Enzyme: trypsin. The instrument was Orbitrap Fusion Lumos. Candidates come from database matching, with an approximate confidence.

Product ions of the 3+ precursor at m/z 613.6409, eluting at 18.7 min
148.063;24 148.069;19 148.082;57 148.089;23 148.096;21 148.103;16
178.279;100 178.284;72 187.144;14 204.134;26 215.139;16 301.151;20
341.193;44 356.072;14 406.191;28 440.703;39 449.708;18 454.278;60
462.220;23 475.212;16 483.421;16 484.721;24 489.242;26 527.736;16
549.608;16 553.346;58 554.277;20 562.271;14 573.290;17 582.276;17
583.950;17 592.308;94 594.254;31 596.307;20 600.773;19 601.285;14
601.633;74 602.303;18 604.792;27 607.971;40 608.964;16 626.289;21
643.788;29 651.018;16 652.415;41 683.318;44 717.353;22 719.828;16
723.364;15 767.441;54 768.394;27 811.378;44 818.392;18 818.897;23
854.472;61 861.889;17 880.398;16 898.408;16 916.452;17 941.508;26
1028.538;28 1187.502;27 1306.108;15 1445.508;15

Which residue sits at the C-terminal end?
It is lysine (K).

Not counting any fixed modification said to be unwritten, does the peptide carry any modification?
Yes. The peptide carries the following: oxidation on M1.

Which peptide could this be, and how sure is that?
M[Oxidation]GVHIEQSSSDVVIHGK, 0.99

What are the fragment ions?
204.134 y2, 341.193 y3, 406.191 b7 2+, 440.703 b8-H2O 2+, 449.708 b8 2+, 454.278 y4, 527.736 b10-H2O 2+, 553.346 y5, 554.277 b5, 592.308 precursor-CH4SO 3+, 594.254 b11 2+, 607.971 precursor-NH3 3+, 643.788 b12 2+, 652.415 y6, 683.318 b6, 767.441 y7, 768.394 y14 2+, 811.378 b7, 818.392 b15 2+, 818.897 b15 2+ 13C, 854.472 y8, 880.398 b8-H2O, 898.408 b8, 941.508 y9, 1028.538 y10, 1187.502 b11

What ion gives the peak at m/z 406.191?
m/z 406.191 is identified as b7 2+, representing the first 7 residues (MGVHIEQ), charge 2+.

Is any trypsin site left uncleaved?
Missed cleavages: none.

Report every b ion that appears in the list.
b5, b6, b7, b8, b11, b12 and b15.